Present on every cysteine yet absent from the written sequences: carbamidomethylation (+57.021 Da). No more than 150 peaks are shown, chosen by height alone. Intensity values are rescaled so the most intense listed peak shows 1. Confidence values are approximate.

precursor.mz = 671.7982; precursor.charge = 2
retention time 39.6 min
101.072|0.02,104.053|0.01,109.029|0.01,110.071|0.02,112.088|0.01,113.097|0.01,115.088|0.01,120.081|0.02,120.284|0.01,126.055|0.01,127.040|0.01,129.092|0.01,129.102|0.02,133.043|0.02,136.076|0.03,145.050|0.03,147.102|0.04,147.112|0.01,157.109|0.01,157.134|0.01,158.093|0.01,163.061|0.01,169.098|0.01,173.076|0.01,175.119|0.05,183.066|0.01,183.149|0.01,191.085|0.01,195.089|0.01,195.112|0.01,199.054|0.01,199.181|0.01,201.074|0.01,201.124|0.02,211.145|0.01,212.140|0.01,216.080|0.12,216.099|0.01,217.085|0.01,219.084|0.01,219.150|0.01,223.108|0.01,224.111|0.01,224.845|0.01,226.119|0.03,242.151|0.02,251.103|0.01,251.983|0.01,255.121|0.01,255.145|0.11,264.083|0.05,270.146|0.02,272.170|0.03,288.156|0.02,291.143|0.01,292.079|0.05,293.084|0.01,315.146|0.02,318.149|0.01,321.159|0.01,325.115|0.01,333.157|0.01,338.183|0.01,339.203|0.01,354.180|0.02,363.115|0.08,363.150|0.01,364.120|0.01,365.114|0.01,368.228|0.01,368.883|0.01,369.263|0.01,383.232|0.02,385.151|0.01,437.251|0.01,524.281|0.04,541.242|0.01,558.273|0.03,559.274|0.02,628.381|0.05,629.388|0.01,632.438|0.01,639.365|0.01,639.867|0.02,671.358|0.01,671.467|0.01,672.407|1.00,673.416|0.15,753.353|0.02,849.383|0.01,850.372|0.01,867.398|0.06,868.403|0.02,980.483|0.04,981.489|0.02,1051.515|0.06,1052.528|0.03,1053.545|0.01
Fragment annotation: 175.119 = y1 | 338.183 = y2 | 437.251 = y3 | 524.281 = y4 | 753.353 = y6 | 867.398 = y7 | 980.483 = y8 | 1051.515 = y9 | 292.079 = b2 | 363.115 = b3 | 157.109 = y1-H2O | 158.093 = y1-NH3 | 321.159 = y2-NH3 | 849.383 = y7-H2O | 850.372 = y7-NH3 | 133.043 = a1 | 264.083 = a2 | 104.053 = imm. M | 112.088 = imm. R-NH3 | 136.076 = imm. Y | 293.084 = b2 13C | 364.120 = b3 13C | 868.403 = y7 13C | 981.489 = y8 13C
Suggested sequence: CMAINNDSVYR (99%)
Mods: only the fixed ones
Share of listed intensity explained: 22%
Backbone bonds with an ion: 8 of 10
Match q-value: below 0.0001

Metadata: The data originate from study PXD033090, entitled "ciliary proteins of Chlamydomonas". organism=Chlamydomonas reinhardtii. The study asks how different transition zone proteins control the protein composition of cilia in Chlamydomonas reinhardtii. Cilia were isolated from wild type and three transition zone mutants (tctn1, cep290, nphp4) and profiled by label-free proteomics. Sample conditions: strain: 21gr (CC-1690, mt+); genotype: wild type; material: cilia. The protease here was trypsin. The mass spectrometer used was Q Exactive HF, with HCD as the fragmentation method.